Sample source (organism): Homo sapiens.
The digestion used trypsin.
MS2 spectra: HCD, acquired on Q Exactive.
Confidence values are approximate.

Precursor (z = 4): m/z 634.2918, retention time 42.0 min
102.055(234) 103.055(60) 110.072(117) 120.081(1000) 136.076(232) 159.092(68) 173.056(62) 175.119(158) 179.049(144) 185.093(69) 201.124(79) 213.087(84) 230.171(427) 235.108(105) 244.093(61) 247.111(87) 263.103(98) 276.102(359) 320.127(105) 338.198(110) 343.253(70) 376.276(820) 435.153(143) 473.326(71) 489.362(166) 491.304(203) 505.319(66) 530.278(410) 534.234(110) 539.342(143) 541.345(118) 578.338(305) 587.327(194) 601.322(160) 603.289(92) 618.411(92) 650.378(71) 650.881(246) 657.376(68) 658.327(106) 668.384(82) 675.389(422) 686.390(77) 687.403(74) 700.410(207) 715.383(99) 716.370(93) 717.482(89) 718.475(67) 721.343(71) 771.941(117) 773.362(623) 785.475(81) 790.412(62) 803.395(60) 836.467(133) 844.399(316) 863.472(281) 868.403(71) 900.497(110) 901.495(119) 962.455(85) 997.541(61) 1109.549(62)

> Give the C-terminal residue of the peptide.
Lysine [K].

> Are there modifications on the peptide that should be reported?
Yes, this peptide has a TMT 6/10/11-plex tag on the N-terminus and a TMT 6/10/11-plex tag on K21.

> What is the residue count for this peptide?
Number of residues: 21.

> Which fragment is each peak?
imm. F (120.081) | int GD (173.056) | int PS (185.093) | int DP (213.087) | whole tag (230.171) | int FD-CO (235.108) | int GDA (244.093) | int FD (263.103) | int FDG (320.127) | y4++ (338.198) | y1 (376.276) | int DGFD (435.153) | y2 (491.304) | b4 (530.278) | y3 (578.338) | b5 (601.322) | y4-H2O (657.376) | b6 (658.327) | y4 (675.389) | b7 (773.362) | y5 (790.412) | b8 (844.399) | y7 (962.455) | y8 (1109.549)

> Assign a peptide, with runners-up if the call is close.
(+229.16)-AGGDAGDAFDGFDFGDDPSDK(+229.16) - 99%

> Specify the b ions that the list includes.
b4, b5, b6, b7 and b8.

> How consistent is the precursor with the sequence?
The theoretical value, m/z 634.2894, yields a relative error of +3.7 ppm.